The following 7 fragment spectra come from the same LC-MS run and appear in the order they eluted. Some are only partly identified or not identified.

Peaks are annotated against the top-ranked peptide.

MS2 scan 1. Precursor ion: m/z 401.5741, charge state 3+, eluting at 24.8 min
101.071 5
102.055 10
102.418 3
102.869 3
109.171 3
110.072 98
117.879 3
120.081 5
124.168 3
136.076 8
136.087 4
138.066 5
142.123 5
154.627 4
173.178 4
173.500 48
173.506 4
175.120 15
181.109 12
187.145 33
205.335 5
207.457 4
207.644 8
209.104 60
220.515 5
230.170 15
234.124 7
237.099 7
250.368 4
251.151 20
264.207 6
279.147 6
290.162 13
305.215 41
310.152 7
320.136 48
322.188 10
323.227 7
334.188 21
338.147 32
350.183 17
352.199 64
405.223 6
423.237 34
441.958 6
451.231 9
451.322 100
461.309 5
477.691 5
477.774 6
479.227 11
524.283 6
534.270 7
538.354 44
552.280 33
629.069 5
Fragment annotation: 102.055 -> immonium E; 110.072 -> immonium H; 181.109 -> internal HA-CO; 187.145 -> a2; 209.104 -> internal HA; 251.151 -> internal IH; 305.215 -> cleaved tag; 320.136 -> internal HAE-H2O; 322.188 -> internal IHA; 334.188 -> b3-H2O; 338.147 -> internal HAE; 352.199 -> b3; 405.223 -> b4-H2O; 423.237 -> b4; 451.231 -> internal IHAE; 451.322 -> y1; 524.283 -> a5; 534.270 -> b5-H2O; 538.354 -> y2; 552.280 -> b5
Rank 1: TIHAELSK(+304.21) (99%)
Molecular formula: C47[13C]7H92N12[15N]2O16
Matched intensity: 72%
Bonds covered: 5 of 7
Protein match: Peptidyl-prolyl cis-trans isomerase FKBP8 (Fkbp8, O35465)
Taxon: Mus musculus

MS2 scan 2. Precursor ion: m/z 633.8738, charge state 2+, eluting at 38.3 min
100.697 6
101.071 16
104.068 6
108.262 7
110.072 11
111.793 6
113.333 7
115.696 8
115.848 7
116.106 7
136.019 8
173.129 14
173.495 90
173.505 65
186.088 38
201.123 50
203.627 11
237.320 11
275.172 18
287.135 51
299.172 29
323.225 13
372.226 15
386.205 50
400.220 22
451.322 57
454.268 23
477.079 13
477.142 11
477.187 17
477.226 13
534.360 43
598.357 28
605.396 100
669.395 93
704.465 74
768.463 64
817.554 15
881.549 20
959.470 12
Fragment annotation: 101.071 -> immonium Q; 173.129 -> a2; 201.123 -> b2; 287.135 -> internal TGQ; 299.172 -> internal GQI; 386.205 -> b4; 400.220 -> internal TGQI; 451.322 -> y1; 534.360 -> y2-CH4SO; 598.357 -> b6; 605.396 -> y3-CH4SO; 669.395 -> b7; 704.465 -> y4-CH4SO; 768.463 -> y4; 817.554 -> y5-CH4SO; 881.549 -> y5
Rank 1: VTGQIVAM(+15.99)K(+304.21) (99%)
Molecular formula: C49[13C]7H100N12[15N]2O16S
Matched intensity: 63%
Bonds covered: 6 of 8
Protein match: Cyclin-dependent kinase 1 (Cdk1, P11440)
Taxon: Mus musculus

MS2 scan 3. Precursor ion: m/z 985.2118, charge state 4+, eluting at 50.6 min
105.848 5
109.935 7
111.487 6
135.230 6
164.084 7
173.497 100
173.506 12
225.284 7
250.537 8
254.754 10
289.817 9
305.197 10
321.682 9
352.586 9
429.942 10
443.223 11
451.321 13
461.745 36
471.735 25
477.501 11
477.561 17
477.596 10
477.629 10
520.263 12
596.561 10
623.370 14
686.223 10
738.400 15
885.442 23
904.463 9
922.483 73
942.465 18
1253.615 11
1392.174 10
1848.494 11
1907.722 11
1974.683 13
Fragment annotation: 321.682 -> b3²⁺; 443.223 -> b5²⁺; 451.321 -> y1; 461.745 -> y6²⁺; 471.735 -> b6²⁺; 520.263 -> b7²⁺; 623.370 -> y3; 738.400 -> y4; 885.442 -> b5; 904.463 -> y6-H2O; 922.483 -> y6; 942.465 -> b6; 1253.615 -> b9
Rank 1: (+304.21)-HAEQN(+0.98)GPVDGQGDNPGSQAAEHGADTAVPSDGDK(+304.21) (85%)
Molecular formula: C149[13C]14H251N45[15N]4O64
Matched intensity: 46%
Bonds covered: 9 of 33
Protein match: Heat shock 70 kDa protein 4 (Hspa4, Q61316)
Taxon: Mus musculus

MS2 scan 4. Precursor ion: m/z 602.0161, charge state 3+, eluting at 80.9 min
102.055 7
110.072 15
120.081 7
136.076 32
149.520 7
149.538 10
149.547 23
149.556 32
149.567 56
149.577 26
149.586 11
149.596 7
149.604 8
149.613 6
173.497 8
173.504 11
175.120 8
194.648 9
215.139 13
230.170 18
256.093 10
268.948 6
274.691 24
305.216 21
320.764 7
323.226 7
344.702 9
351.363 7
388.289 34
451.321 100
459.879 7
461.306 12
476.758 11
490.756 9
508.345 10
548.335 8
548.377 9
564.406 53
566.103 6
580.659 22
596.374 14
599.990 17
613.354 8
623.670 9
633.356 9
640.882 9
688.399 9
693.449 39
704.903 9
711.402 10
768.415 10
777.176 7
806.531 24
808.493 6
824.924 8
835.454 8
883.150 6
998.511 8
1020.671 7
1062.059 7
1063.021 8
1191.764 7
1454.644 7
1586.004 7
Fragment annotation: 102.055 -> immonium E; 136.076 -> immonium Y; 305.216 -> cleaved tag; 451.321 -> y1; 490.756 -> b6-H2O²⁺; 564.406 -> y2; 596.374 -> b2; 693.449 -> y3; 711.402 -> b3; 768.415 -> b4; 806.531 -> y4; 998.511 -> b6
Rank 1: YK(+304.21)DGTELELK(+304.21) (99%)
Molecular formula: C69[13C]14H136N14[15N]4O25
Matched intensity: 35%
Bonds covered: 7 of 9
Protein match: Delta(14)-sterol reductase LBR (Lbr, Q3U9G9)
Taxon: Mus musculus

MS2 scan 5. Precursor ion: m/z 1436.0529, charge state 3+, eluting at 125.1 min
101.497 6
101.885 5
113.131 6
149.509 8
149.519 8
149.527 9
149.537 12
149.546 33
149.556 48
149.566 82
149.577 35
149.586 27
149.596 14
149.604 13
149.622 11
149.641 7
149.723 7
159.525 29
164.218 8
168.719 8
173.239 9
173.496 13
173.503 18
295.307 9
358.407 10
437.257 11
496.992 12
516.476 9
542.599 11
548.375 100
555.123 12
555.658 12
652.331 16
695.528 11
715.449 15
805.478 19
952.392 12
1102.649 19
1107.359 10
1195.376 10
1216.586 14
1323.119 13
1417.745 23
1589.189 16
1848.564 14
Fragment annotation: 548.375 -> y2; 652.331 -> b3; 805.478 -> y4; 1102.649 -> y7; 1323.119 -> b17²⁺
Rank 1: (+304.21)-SEMEN(+0.98)QEQIEESK(+304.21)EQESSSGGSLAPTVQEPK(+304.21) (20%) or (+304.21)-SEMENQEQIEESK(+304.21)EQESSSGGSLAPTVQEPK(+304.21) at M+1 (20%) or (+304.21)-SEMENQEQIEESK(+304.21)EQ(+0.98)ESSSGGSLAPTVQEPK(+304.21) (10%) or (+304.21)-SEMENQEQ(+0.98)IEESK(+304.21)EQESSSGGSLAPTVQEPK(+304.21) (5%)
A deamidated peptide is hard to tell from a heavier isotope of the unmodified one.

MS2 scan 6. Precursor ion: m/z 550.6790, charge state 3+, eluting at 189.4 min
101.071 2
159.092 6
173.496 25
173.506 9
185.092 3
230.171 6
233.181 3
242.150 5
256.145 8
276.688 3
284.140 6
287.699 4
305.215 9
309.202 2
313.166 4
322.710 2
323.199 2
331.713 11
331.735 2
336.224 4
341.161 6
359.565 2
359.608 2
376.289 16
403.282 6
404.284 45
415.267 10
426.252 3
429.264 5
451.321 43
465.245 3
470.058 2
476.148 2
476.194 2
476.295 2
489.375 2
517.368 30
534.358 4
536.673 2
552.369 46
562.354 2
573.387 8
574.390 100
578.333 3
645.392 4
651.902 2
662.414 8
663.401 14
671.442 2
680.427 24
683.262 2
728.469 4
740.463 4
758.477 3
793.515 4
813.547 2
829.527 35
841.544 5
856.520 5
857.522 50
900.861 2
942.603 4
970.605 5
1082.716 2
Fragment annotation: 101.071 -> immonium Q; 159.092 -> immonium W; 242.150 -> internal IQ; 256.145 -> internal PW-CO; 276.688 -> y2²⁺; 284.140 -> internal PW; 305.215 -> cleaved tag; 331.713 -> y3-H2O²⁺; 341.161 -> internal GPW; 376.289 -> a1; 404.284 -> b1; 451.321 -> y1; 489.375 -> a2; 517.368 -> b2; 534.358 -> y2-H2O; 552.369 -> y2; 574.390 -> b3; 662.414 -> y3-H2O; 663.401 -> y3-NH3; 671.442 -> b4; 680.427 -> y3; 793.515 -> y4; 829.527 -> a5; 857.522 -> b5; 970.605 -> b6
Rank 1: (+304.21)-VIGPWIQTK(+304.21) (99%)
Molecular formula: C66[13C]14H130N14[15N]4O18
Matched intensity: 75%
Bonds covered: 8 of 8
Protein match: Alpha-actinin-1 (Actn1, Q7TPR4)
Taxon: Mus musculus

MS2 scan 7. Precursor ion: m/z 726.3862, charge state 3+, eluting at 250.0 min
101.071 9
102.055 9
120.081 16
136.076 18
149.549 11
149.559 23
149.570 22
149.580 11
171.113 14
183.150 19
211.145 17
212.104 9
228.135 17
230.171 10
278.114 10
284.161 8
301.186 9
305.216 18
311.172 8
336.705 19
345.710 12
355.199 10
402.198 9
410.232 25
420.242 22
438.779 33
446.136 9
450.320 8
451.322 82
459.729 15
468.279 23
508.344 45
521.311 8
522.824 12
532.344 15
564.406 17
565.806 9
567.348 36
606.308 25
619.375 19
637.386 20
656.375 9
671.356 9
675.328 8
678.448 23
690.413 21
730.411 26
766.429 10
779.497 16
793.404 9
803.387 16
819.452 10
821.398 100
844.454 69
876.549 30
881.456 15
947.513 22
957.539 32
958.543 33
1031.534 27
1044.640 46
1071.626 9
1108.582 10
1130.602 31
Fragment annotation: 101.071 -> immonium Q; 102.055 -> immonium E; 305.216 -> cleaved tag; 819.452 -> b5; 947.513 -> b6; 1130.602 -> y10
Rank 1: (+304.21)-VEATNQVIAIEQSQADR at M+1 (20%) or (+304.21)-VEATNQVIAIEQ(+0.98)SQADR (5%) or (+304.21)-VEATNQVIAIEQSQ(+0.98)ADR (5%) or (+304.21)-DNLLATYDC(+57.02)ENLK(+304.21) (5%)

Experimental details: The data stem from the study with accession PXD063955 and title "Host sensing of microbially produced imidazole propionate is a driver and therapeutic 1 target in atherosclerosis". Material from Mus musculus was analysed. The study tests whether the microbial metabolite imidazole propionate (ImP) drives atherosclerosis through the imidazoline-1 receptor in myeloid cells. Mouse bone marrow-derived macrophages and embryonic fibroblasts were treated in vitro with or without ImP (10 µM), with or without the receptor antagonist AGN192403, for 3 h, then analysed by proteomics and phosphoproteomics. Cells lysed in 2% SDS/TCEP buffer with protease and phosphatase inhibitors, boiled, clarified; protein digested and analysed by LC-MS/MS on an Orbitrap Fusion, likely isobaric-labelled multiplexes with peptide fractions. enzyme=trypsin. The mass spectrometer used was Orbitrap Fusion, with HCD as the fragmentation method.